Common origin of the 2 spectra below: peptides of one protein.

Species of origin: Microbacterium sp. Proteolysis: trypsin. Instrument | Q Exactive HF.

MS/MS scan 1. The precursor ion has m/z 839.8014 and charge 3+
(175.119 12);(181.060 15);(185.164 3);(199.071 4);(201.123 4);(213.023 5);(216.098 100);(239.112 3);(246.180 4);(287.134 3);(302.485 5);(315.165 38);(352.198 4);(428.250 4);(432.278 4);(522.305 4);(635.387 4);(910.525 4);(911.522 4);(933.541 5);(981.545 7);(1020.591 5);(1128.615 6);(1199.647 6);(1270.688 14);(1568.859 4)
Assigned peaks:
y2 +VK	246.180
y4 +SV	432.278
y9	981.545
y10 +F	1128.615
y11 +A	1199.647
y12 +A	1270.688
y15 +AQV	1568.859
b2 +SQ	216.098
b3 +V	315.165
b4 +I	428.250
b10	1020.591
b2-NH3	199.071
VT internal	201.123
TH internal	239.112
THL internal	352.198
Putative peptide: SQVIAVTHLAQVAAFANNHLSVVK
Confidence in the match: firm

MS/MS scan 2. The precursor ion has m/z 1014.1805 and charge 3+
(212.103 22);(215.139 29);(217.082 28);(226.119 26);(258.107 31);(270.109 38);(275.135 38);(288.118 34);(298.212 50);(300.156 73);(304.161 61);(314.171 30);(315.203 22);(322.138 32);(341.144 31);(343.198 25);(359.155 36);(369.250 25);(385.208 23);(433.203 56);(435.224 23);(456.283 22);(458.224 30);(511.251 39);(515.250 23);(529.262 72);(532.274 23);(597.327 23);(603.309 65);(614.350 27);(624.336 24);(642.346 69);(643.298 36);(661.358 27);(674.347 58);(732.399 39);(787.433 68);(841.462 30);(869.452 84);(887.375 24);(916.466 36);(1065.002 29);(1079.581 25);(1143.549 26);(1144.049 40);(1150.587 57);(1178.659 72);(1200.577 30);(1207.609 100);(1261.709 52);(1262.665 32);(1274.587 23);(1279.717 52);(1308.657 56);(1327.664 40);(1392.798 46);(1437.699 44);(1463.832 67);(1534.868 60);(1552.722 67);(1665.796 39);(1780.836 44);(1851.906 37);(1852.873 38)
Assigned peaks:
y2 +ER	304.161
y3 +E	433.203
y4 +V	532.274
y5 +A	603.309
y6 +A	674.347
y7 +L	787.433
y8 +E	916.466
y10 +PH	1150.587
y11 +G	1207.609
y12 +T	1308.657
y13 +E	1437.699
y14 +D	1552.722
y15 +L	1665.796
y16 +D	1780.836
y21²⁺	1143.549
b3 +IAD	300.156
b6 +TAG	529.262
b7 +L	642.346
y4-NH3	515.250
b6-H2O	511.251
b7-H2O	624.336
a7	614.350
DT internal	217.082
ADT-H2O internal	270.109
ADT internal	288.118
ELA internal	314.171
SAY internal	322.138
TAGL internal	343.198
ADTA internal	359.155
ELAA internal	385.208
LSAY internal	435.224
y21²⁺ 13C	1144.049
Putative peptide: IADTAGLLSAYLADLDETGPHELAAVEER
Confidence in the match: firm
Probable co-eluting peptide: AILAEYAHPLVTLAATMDEGADKAAELANA, charge 3, m/z 1014.18; its peaks: y3 275.135, b3 298.212, b4 369.250, b6 661.358, b8 869.452, b11 1178.659, y13 1274.587, b13 1392.798, b14 1463.832, b15 1534.868

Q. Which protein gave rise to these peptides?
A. DNA repair protein RecN (recN, A0AAJ6AQU4, Microbacterium maritypicum).

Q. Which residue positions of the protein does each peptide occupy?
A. IADTAGLLSAYLADLDETGPHELAAVEER (284-312), SQVIAVTHLAQVAAFANNHLSVVK (489-512).

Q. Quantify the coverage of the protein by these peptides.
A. Sequence coverage: 53/563 residues, 9%.